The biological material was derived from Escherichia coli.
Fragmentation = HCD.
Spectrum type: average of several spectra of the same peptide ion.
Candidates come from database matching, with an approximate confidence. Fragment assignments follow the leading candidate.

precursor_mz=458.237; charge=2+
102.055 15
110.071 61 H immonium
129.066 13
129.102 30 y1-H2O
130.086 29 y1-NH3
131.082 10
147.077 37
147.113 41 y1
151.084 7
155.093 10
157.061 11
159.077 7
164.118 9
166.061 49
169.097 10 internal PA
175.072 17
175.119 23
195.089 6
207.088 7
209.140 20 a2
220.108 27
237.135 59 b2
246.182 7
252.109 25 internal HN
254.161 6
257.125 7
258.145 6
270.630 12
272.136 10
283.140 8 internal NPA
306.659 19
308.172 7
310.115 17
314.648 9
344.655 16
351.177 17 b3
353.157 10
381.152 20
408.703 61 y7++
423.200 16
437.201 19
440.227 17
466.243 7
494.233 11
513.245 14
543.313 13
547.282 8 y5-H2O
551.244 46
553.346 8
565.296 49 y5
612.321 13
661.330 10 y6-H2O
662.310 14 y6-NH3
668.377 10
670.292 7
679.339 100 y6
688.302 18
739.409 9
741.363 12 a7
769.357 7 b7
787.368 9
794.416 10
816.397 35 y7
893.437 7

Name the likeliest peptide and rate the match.
VHNPAVEK + a sodium ion in place of a proton (+21.982 Da) (site open) (prob. 0.95)

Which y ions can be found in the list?
y1, y5, y6 and y7.

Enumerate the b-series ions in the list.
b2, b3 and b7.